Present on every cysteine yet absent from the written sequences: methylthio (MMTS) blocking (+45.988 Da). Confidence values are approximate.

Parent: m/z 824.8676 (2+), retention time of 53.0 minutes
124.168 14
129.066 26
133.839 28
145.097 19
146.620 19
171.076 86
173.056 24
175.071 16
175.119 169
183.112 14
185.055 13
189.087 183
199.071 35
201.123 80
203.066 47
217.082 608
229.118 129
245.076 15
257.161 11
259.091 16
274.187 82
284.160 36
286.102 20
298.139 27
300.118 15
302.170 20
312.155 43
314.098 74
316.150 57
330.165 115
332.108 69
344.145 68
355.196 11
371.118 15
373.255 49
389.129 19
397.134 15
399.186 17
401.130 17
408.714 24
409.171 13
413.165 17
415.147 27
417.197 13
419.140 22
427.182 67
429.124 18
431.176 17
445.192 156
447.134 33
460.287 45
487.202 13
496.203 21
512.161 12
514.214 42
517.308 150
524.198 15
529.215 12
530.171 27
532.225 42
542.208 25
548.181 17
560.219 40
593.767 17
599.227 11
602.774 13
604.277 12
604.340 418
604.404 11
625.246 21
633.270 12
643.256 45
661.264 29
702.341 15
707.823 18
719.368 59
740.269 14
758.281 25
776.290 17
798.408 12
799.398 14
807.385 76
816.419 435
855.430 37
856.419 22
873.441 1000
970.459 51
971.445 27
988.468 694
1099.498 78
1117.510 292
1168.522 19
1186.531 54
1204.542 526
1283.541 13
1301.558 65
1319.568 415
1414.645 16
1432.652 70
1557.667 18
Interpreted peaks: 173.06 internal-DG, 175.07 internal-DS-CO, 175.12 y1, 185.06 internal-DS-H2O, 189.09 a2, 199.07 b2-H2O, 201.12 internal-DL-CO, 203.07 internal-DS, 217.08 b2, 229.12 internal-DL, 245.08 internal-ED, 257.16 y2-NH3, 274.19 y2, 298.14 internal-LDS-H2O, 300.12 internal-PDS, 302.17 a3, 312.16 b3-H2O, 314.10 internal-DSE-H2O, 316.15 internal-LDS, 330.17 b3, 332.11 internal-DSE, 344.15 internal-DLD, 373.26 y3, 389.13 internal-SEDG, 408.71 y8²⁺, 417.20 a4, 427.18 b4-H2O, 431.18 internal-DLDS, 445.19 b4, 447.13 internal-DSED, 460.29 y4, 514.21 b5-H2O, 517.31 y5, 532.23 b5, 593.77 y12-H2O²⁺, 602.77 y12²⁺, 604.34 y6, 633.27 a6, 643.26 b6-H2O, 661.26 b6, 702.34 y7-NH3, 707.82 y14-H2O²⁺, 719.37 y7, 758.28 b7-H2O, 776.29 b7, 798.41 y8-H2O, 799.40 y8-NH3, 816.42 y8, 855.43 y9-H2O, 856.42 y9-NH3, 873.44 y9, 970.46 y10-H2O, 971.45 y10-NH3, 988.47 y10, 1099.50 y11-H2O, 1117.51 y11, 1186.53 y12-H2O, 1204.54 y12, 1301.56 y13-H2O, 1319.57 y13, 1414.65 y14-H2O, 1432.65 y14
Best hit: TDLDSEDGPDSGSVVR [99%]
PTMs: none; Bonds covered: 14 of 15; Protein's organism: Marchantia polymorpha; Neutral mass: 1647.721 Da

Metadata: The specimen is from Marchantia polymorpha. The proteins underwent trypsin digestion. The peptide ions were fragmented by HCD; the mass spectrometer was Orbitrap Exploris 480.